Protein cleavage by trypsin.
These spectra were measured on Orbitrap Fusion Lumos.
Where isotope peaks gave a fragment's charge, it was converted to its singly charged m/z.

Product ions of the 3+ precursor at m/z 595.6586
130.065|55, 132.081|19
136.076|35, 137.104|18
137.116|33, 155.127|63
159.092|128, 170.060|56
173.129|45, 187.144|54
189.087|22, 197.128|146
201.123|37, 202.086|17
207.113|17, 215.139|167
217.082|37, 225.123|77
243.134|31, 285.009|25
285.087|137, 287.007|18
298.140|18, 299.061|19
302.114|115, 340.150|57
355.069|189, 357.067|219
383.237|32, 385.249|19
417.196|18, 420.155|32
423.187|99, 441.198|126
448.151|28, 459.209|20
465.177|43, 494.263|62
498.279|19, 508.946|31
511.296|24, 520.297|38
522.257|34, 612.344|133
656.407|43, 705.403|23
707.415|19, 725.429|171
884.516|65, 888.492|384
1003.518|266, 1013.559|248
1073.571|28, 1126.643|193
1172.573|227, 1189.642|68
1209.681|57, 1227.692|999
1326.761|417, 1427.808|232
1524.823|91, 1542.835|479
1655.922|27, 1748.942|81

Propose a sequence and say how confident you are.
ELDTVTLEDIK[Label:13C(6)15N(2)]EHVK[Label:13C(6)15N(2)]
Confidence: firm

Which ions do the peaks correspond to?
155.127 is y1, 520.297 is y4, 656.407 is y5, 385.249 is y6++, 884.516 is y7, 1013.559 is y8, 1126.643 is y9, 1227.692 is y10, 1326.761 is y11, 1427.808 is y12, 1542.835 is y13, 1655.922 is y14, 243.134 is b2, 459.209 is b4, 137.116 is y1-H2O, 498.279 is y8-H2O++, 1209.681 is y10-H2O, 705.403 is y12-H2O++, 1524.823 is y13-H2O, 225.123 is b2-H2O, 340.150 is b3-H2O, 441.198 is b4-H2O, 215.139 is a2, 173.129 is int(TV-CO), 189.087 is int(DT-CO), 201.123 is int(TV), 217.082 is int(DT), 417.196 is int(DTVT)

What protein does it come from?
26S proteasome non-ATPase regulatory subunit 3 (PSMD3, O43242), residues 66 to 80.